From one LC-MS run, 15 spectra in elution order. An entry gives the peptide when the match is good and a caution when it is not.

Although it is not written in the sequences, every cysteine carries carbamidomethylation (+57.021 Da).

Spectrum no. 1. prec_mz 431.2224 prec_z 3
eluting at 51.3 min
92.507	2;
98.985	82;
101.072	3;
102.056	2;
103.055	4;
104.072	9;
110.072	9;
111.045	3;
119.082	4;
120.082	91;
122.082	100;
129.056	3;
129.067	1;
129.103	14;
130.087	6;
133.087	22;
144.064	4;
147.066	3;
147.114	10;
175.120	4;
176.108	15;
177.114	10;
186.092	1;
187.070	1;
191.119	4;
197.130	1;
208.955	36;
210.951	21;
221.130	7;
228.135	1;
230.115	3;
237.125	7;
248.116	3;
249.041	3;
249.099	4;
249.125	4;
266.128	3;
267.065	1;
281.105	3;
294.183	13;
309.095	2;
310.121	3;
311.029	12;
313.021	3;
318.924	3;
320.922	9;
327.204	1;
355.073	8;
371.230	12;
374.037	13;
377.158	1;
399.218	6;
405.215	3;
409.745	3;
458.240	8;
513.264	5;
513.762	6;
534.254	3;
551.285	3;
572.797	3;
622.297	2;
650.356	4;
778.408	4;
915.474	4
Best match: FTQHQVQEFK (prob. 0.99)
Identified fragments: {"Imm-Q": 101.07, "Imm-E": 102.06, "Imm-H": 110.07, "Imm-F": 120.08, "y1-H2O": 129.10, "y1-NH3": 130.09, "y1": 147.11, "a2": 221.13, "b2": 249.13, "y2": 294.18, "y3-H2O": 405.22, "y7^2": 458.24, "y8-H2O^2": 513.26, "y8-NH3^2": 513.76, "y4-NH3": 534.25, "y4": 551.29, "y9^2": 572.80, "y5": 650.36, "y6": 778.41, "y7": 915.47}

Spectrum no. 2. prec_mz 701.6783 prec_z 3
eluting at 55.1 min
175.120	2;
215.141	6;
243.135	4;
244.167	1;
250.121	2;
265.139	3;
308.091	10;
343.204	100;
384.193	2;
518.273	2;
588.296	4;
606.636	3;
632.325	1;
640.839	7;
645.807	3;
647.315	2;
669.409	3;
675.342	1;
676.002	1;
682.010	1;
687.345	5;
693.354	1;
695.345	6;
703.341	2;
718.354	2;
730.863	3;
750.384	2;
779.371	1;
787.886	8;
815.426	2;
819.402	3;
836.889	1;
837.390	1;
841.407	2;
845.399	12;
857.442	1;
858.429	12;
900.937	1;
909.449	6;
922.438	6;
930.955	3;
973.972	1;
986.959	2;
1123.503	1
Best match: LEK[+43.0058]DNAVDRAETAEQQSR (prob. 0.65) / [+43.0058]-LEKDNAVDRAETAEQQSR (prob. 0.25)
Positional isomers that this scan does not fully resolve.
Identified fragments, taking the likeliest candidate: {"y1": 175.12, "a2": 215.14, "b2": 243.14, "b4^2": 265.14, "y4": 518.27, "y10^2": 588.30, "y11^2": 645.81, "y5": 647.32, "y12^2": 695.35, "y6": 718.35, "y13^2": 730.86, "y14-NH3^2": 779.37, "y14^2": 787.89, "y7": 819.40, "y15-NH3^2": 836.89, "y15-NH3^2 13C": 837.39, "y15^2": 845.40, "y16-NH3^2": 922.44, "y16^2": 930.96, "y17-NH3^2": 986.96}

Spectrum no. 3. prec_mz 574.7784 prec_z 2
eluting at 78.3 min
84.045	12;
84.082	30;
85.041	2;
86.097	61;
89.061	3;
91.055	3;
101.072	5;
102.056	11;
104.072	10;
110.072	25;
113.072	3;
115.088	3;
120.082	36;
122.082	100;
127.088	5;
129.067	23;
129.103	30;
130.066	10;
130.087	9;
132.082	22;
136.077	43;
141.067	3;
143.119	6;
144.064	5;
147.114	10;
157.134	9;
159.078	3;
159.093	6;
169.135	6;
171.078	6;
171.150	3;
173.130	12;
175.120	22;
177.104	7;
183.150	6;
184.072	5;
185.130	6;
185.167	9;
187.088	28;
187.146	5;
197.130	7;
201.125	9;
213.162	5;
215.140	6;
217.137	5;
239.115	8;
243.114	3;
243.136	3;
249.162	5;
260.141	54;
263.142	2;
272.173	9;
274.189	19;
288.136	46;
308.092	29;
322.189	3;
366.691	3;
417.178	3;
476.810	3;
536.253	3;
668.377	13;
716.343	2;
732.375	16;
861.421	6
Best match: TWEPVM[+15.9949]DVR (prob. 0.99)
Identified fragments: {"Imm-E-H2O": 84.05, "Imm-E": 102.06, "Imm-W": 159.09, "y1": 175.12, "a2": 260.14, "y2": 274.19, "b2": 288.14, "y6^2": 366.69, "b3": 417.18, "y4": 536.25, "y6-CH4SO": 668.38, "y6": 732.38, "y7": 861.42}

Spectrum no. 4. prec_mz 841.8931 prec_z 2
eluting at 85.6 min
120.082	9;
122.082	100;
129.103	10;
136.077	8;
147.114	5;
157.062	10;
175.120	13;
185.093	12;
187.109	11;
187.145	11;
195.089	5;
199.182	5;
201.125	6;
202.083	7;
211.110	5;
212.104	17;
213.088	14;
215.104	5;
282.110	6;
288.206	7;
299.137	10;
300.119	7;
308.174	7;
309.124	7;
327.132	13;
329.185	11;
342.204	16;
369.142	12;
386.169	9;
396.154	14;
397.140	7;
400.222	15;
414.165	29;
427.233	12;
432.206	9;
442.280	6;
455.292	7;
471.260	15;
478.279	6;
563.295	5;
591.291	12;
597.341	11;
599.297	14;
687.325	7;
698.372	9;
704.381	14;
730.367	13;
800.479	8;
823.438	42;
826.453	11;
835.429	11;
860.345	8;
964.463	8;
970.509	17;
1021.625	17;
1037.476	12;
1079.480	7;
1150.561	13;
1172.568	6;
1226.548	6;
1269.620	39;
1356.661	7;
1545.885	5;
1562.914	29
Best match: DPNSPSDFPEGLGHIT (prob. 0.99)
Identified fragments: {"Imm-F": 120.08, "a2": 185.09, "b2": 213.09, "int. PSD-H2O": 282.11, "a3": 299.14, "int. PSD": 300.12, "int. LGH": 308.17, "b3-H2O": 309.12, "b3": 327.13, "a4": 386.17, "b4-H2O": 396.15, "b4-NH3": 397.14, "b4": 414.17, "y4": 427.23, "int. PEGLGH": 591.29, "y6": 597.34, "y8": 823.44, "b8": 860.35, "y9": 970.51, "y11": 1172.57, "y12": 1269.62, "y13": 1356.66}

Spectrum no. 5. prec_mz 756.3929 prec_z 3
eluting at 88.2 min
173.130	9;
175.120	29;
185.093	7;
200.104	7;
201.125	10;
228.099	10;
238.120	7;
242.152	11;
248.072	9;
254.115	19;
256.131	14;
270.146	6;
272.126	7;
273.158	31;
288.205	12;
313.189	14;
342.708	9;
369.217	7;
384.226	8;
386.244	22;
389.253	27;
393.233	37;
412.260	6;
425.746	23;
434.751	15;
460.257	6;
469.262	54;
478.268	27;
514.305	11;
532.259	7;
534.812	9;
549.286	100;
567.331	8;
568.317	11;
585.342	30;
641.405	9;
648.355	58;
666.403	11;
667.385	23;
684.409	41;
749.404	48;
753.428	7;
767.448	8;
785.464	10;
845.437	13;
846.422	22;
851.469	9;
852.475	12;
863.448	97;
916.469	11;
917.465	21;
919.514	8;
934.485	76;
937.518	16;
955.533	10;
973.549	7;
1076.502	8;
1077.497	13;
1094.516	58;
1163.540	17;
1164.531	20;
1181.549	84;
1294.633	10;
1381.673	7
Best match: [+43.0058]-TKLQAVTTSLSCANTVCTLR (prob. 0.60) / TK[+43.0058]LQAVTTSLSCANTVCTLR (prob. 0.30)
Positional isomers that this scan does not fully resolve.
Identified fragments, taking the likeliest candidate: {"int. VT-CO": 173.13, "y1": 175.12, "int. QA": 200.10, "int. VT": 201.13, "int. LQ": 242.15, "int. SC": 248.07, "b2-NH3": 256.13, "b2": 273.16, "y2": 288.21, "int. LQA": 313.19, "b6^2": 342.71, "b3-NH3": 369.22, "b7-H2O^2": 384.23, "b3": 386.24, "y3": 389.25, "b7^2": 393.23, "int. LQAV": 412.26, "b8-H2O^2": 434.75, "b9-H2O^2": 478.27, "b4": 514.31, "y4-NH3": 532.26, "b10-H2O^2": 534.81, "y4": 549.29, "b5-H2O": 567.33, "b5-NH3": 568.32, "b5": 585.34, "y5": 648.36, "b6-H2O": 666.40, "b6-NH3": 667.39, "b6": 684.41, "y6": 749.40, "b7-H2O": 767.45, "b7": 785.46, "y7-H2O": 845.44, "y7-NH3": 846.42, "y7": 863.45, "y8-H2O": 916.47, "y8-NH3": 917.47, "y8": 934.49, "b9-H2O": 955.53, "y9-H2O": 1076.50, "y9-NH3": 1077.50, "y9": 1094.52, "y10-H2O": 1163.54, "y10-NH3": 1164.53, "y10": 1181.55, "y11": 1294.63, "y12": 1381.67}

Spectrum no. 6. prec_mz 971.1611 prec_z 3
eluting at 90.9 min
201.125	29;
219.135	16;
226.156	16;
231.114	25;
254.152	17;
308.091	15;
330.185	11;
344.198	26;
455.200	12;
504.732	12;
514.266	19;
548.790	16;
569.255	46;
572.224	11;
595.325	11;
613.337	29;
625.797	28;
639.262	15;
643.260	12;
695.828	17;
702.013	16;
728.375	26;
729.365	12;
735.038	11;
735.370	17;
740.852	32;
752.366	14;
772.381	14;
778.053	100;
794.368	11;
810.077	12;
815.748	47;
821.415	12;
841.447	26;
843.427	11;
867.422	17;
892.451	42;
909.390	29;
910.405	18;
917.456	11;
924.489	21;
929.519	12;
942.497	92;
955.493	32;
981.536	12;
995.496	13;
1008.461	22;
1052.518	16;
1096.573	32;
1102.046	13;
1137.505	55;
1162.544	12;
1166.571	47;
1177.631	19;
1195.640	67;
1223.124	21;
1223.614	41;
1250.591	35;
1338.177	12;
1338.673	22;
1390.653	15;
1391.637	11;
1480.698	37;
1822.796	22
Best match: VDGNKVDLTPGVPYSHTAHDVELFTVT (prob. 0.90)
Identified fragments: {"y2-H2O": 201.13, "y2": 219.14, "int. PGV": 254.15, "b5": 514.27, "b11^2": 548.79, "b6-H2O": 595.33, "b6": 613.34, "b8": 841.45, "b9-H2O": 924.49, "b9": 942.50, "b20^2": 1052.52, "b11": 1096.57, "b21^2": 1102.05, "b22^2": 1166.57, "b12-H2O": 1177.63, "b12": 1195.64, "b23^2": 1223.12, "b25-H2O^2": 1338.18, "b25-NH3^2": 1338.67}

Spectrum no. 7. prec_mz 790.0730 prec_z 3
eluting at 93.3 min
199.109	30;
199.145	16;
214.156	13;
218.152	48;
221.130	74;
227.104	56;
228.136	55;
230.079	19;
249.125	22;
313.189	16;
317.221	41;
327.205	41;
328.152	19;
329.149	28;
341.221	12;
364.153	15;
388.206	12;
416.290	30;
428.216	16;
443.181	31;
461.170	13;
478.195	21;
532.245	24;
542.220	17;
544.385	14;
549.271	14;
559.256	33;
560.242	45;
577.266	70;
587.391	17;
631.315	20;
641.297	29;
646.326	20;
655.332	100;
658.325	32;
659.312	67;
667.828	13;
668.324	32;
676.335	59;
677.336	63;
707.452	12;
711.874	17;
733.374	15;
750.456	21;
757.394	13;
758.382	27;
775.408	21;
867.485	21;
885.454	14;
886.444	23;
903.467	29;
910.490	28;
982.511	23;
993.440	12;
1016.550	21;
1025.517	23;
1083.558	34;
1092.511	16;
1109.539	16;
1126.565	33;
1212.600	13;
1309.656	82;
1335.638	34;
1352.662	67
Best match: TFDNVVVQLPETDCYK[+43.0058]VVAK (prob. 0.90)
Identified fragments: {"int. PE-CO": 199.11, "int. VV": 199.15, "y2": 218.15, "a2": 221.13, "int. PE": 227.10, "int. VQ": 228.14, "int. DN": 230.08, "b2": 249.13, "int. NVV": 313.19, "y3": 317.22, "int. VVQ": 327.21, "int. PET": 328.15, "int. DNV": 329.15, "int. VQL": 341.22, "b3": 364.15, "y4": 416.29, "int. DNVV": 428.22, "int. PETD": 443.18, "b4-NH3": 461.17, "b4": 478.20, "a5": 549.27, "b5-H2O": 559.26, "b5-NH3": 560.24, "b5": 577.27, "y5": 587.39, "b6-H2O": 658.33, "b6-NH3": 659.31, "y11-H2O^2": 667.83, "y11-NH3^2": 668.32, "b6": 676.34, "y12^2": 733.37, "y6": 750.46, "b7-H2O": 757.39, "b7-NH3": 758.38, "b7": 775.41, "b8-H2O": 885.45, "b8-NH3": 886.44, "b8": 903.47, "y7": 910.49, "b9": 1016.55, "y8": 1025.52, "y9-NH3": 1109.54, "y9": 1126.57, "y11-NH3": 1335.64, "y11": 1352.66}

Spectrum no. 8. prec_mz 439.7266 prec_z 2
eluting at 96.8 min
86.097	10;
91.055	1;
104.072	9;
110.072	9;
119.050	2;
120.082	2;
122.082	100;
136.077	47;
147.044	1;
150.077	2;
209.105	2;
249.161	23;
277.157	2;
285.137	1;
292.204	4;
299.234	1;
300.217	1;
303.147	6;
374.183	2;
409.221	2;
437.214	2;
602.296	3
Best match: YLDLAHF (prob. 0.45) / none of these (prob. 0.55)
Identified fragments: {"Imm-L/I": 86.10, "Imm-H": 110.07, "Imm-F": 120.08, "Imm-Y": 136.08, "int. AH": 209.11, "a2": 249.16, "b2": 277.16, "y2-H2O": 285.14, "y2": 303.15, "y3": 374.18, "int. DLAH": 437.21, "y5": 602.30}

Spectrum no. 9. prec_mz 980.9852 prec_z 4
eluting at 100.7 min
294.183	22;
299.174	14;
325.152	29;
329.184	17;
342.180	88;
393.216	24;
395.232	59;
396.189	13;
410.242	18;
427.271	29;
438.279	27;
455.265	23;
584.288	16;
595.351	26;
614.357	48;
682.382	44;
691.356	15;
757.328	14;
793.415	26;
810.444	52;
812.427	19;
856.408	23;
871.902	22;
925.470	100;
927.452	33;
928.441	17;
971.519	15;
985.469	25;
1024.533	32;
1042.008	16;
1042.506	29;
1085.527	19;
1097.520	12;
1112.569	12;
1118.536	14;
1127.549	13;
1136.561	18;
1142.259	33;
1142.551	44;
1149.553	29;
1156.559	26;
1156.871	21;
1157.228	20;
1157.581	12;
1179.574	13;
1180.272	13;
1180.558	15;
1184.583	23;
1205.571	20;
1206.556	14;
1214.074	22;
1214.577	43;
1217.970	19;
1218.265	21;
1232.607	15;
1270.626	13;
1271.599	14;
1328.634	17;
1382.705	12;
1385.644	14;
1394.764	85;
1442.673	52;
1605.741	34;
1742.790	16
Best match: LNNLAVFHEGK[+43.0058]DIESQLNLHYGSNCVDQSSITFK (prob. 0.80) / none of these (prob. 0.20)
Identified fragments: {"y2": 294.18, "int. NLA": 299.17, "b3-NH3": 325.15, "int. SQL": 329.18, "b3": 342.18, "y3": 395.23, "a4": 427.27, "b4": 455.27, "y5": 595.35, "y6": 682.38, "b12^2": 691.36, "y7-NH3": 793.42, "y7": 810.44, "b14^2": 812.43, "y15^2": 871.90, "y8": 925.47, "y16^2": 928.44, "y17^2": 985.47, "y9": 1024.53, "y18^2": 1042.01, "y18^2 13C": 1042.51, "y19-NH3^2": 1097.52, "y20^2": 1149.55, "y10": 1184.58, "y21-NH3^2": 1205.57, "y21^2": 1214.07, "y21^2 13C": 1214.58, "y22^2": 1270.63, "y12": 1385.64, "y13": 1442.67, "y14": 1605.74, "y15": 1742.79}

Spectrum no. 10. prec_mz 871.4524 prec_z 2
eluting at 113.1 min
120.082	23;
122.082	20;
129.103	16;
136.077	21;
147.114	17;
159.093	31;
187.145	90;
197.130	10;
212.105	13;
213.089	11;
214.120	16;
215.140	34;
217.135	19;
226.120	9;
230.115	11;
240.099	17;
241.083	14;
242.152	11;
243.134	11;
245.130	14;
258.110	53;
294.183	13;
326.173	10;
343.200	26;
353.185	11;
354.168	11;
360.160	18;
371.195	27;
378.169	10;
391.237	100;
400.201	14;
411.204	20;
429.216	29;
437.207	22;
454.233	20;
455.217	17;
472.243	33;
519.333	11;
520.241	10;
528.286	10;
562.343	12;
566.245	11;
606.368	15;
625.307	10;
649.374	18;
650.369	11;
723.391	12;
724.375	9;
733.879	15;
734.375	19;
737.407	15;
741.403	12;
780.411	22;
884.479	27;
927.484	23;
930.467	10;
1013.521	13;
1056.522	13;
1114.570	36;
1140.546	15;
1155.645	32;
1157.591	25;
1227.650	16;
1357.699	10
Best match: TIQELTEFMSK[+43.0058]PFK (prob. 0.80) / none of these (prob. 0.20)
Identified fragments: {"Imm-F": 120.08, "y1-H2O": 129.10, "y1": 147.11, "a2": 187.15, "b2-H2O": 197.13, "b2": 215.14, "y2": 294.18, "b3-NH3": 326.17, "b3": 343.20, "int. IQE-H2O": 353.19, "int. TEF-H2O": 360.16, "int. IQE": 371.20, "int. TEF": 378.17, "y3": 391.24, "b4-H2O": 454.23, "b4-NH3": 455.22, "b4": 472.24, "y4": 562.34, "y5": 649.37, "y6": 780.41, "y7": 927.48, "y8": 1056.52, "y9-NH3": 1140.55}

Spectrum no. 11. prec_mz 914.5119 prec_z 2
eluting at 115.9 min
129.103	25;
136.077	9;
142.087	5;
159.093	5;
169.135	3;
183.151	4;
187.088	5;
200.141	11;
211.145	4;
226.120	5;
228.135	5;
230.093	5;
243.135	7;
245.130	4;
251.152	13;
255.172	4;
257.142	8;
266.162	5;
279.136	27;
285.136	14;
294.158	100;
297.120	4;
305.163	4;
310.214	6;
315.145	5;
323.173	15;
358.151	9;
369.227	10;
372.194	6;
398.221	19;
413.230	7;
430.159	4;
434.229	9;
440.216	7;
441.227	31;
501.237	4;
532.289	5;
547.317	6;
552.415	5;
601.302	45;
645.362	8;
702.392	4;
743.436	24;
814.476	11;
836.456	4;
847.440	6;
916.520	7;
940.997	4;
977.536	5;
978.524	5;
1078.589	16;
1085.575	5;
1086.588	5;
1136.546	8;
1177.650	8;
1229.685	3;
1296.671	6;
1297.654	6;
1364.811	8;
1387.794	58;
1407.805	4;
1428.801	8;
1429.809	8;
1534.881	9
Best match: [+43.0058]-IHFPLVTYAPVISAEK (prob. 0.85) / none of these (prob. 0.15)
Identified fragments: {"a1": 129.10, "Imm-Y": 136.08, "int. PL-CO": 183.15, "int. PL": 211.15, "int. FP": 245.13, "int. HF-CO": 257.14, "a2": 266.16, "int. HF": 285.14, "b2": 294.16, "int. PLV": 310.21, "a3": 413.23, "y4": 434.23, "b3": 441.23, "y5": 547.32, "int. PLVTYA": 645.36, "y7": 743.44, "y8": 814.48, "y15^2": 836.46, "y9": 977.54, "y10": 1078.59, "b9": 1085.58, "b9 13C": 1086.59, "y11": 1177.65, "y13": 1387.79, "y14": 1534.88}

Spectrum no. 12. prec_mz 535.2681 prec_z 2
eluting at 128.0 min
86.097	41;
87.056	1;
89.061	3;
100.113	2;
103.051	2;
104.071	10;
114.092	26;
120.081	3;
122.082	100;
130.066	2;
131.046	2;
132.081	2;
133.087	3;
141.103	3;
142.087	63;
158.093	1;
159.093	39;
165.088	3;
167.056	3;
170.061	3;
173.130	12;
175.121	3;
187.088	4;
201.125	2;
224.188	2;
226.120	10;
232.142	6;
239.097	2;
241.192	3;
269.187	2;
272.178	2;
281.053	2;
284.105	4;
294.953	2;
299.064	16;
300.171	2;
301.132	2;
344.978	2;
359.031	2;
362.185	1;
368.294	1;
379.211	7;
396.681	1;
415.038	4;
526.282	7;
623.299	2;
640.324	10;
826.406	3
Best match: [+43.0058]-SLWNFFGR (prob. 0.90)
Identified fragments: {"Imm-L/I": 86.10, "Imm-N": 87.06, "a1": 103.05, "Imm-F": 120.08, "b1": 131.05, "y1-NH3": 158.09, "Imm-W": 159.09, "y1": 175.12, "b2-H2O": 226.12, "y2": 232.14, "y3-NH3": 362.19, "y3": 379.21, "y4": 526.28, "y5-NH3": 623.30, "y5": 640.32, "y6": 826.41}

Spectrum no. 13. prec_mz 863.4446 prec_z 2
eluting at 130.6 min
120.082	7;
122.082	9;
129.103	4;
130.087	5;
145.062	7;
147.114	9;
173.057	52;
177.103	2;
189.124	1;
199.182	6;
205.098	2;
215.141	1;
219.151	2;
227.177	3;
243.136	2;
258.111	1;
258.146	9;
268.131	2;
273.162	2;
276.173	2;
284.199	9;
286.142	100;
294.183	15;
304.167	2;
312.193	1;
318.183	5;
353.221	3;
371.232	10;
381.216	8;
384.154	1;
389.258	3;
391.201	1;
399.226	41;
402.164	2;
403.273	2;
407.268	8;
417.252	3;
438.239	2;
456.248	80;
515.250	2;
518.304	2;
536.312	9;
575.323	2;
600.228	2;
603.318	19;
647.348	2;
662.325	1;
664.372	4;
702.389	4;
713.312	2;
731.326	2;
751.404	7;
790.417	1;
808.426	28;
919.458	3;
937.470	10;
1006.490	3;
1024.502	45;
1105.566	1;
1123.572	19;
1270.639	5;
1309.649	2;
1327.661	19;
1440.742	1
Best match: [+43.0058]-ELIGFVSEGSQELFK (prob. 0.90)
Identified fragments: {"Imm-F": 120.08, "y1-H2O": 129.10, "y1-NH3": 130.09, "a1": 145.06, "y1": 147.11, "b1": 173.06, "int. GF-CO": 177.10, "int. LI-CO": 199.18, "int. GF": 205.10, "int. EL-CO": 215.14, "int. LI": 227.18, "int. EL": 243.14, "int. QE": 258.11, "a2": 258.15, "b2-H2O": 268.13, "y2-H2O": 276.17, "int. LIG": 284.20, "b2": 286.14, "y2": 294.18, "int. GFV": 304.17, "int. IGF": 318.18, "a3": 371.23, "b3-H2O": 381.22, "y3-H2O": 389.26, "int. GFVS": 391.20, "b3": 399.23, "int. EGSQ": 402.16, "y3": 407.27, "int. IGFV": 417.25, "b4-H2O": 438.24, "b4": 456.25, "y4-H2O": 518.30, "y4": 536.31, "a5": 575.32, "b5": 603.32, "y5-NH3": 647.35, "y5": 664.37, "b6": 702.39, "y6": 751.40, "y7-H2O": 790.42, "y7": 808.43, "y8-H2O": 919.46, "y8": 937.47, "y9-H2O": 1006.49, "y9": 1024.50, "y10-H2O": 1105.57, "y10": 1123.57, "y11": 1270.64, "y12-H2O": 1309.65, "y12": 1327.66, "y13": 1440.74}

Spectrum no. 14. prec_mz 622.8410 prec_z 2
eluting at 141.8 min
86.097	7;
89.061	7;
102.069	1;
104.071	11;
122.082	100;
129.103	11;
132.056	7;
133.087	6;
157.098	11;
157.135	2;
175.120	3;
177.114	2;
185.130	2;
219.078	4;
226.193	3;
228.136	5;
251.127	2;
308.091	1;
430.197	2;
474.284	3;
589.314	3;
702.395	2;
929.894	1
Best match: [+43.0058]-LASDLLDWIR (prob. 0.90)
Identified fragments: {"Imm-L/I": 86.10, "a1": 129.10, "b1": 157.10, "y1": 175.12, "b2": 228.14, "b4": 430.20, "y3": 474.28, "y4": 589.31, "y5": 702.40}

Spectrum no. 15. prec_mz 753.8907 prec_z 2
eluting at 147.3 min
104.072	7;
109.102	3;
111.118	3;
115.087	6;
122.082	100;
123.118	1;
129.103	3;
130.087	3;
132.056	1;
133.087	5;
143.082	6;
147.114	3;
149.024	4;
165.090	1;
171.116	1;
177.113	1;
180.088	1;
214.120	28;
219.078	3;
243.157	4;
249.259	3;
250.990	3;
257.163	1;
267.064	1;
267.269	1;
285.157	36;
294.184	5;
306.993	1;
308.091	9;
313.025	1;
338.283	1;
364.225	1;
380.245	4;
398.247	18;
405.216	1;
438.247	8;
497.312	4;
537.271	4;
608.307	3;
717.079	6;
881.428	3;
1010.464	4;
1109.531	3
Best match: [+43.0058]-VAALVECIANEFK (prob. 0.90)
Identified fragments: {"a1": 115.09, "y1-H2O": 129.10, "y1-NH3": 130.09, "b1": 143.08, "y1": 147.11, "b2": 214.12, "a3": 257.16, "b3": 285.16, "y2": 294.18, "b4": 398.25, "y3-H2O": 405.22, "b5": 497.31, "y4": 537.27, "y5": 608.31, "y7": 881.43, "y8": 1010.46, "y9": 1109.53}

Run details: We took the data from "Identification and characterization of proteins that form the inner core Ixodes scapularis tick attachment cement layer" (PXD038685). The study covers Ixodes scapularis and Oryctolagus cuniculus. Laser-captured cement from skin cryosections extracted in urea buffer, reduced (TCEP), alkylated (iodoacetamide), trypsin-digested in solution; nanoflow reversed-phase C18 LC-MS/MS on Easy NanoLC II with Q Exactive, searched against tick and rabbit proteins. Conditions of this sample: extract: urea protein extract, trypsin digest. Peptides were produced with trypsin as the protease. The instrument was Q Exactive HF.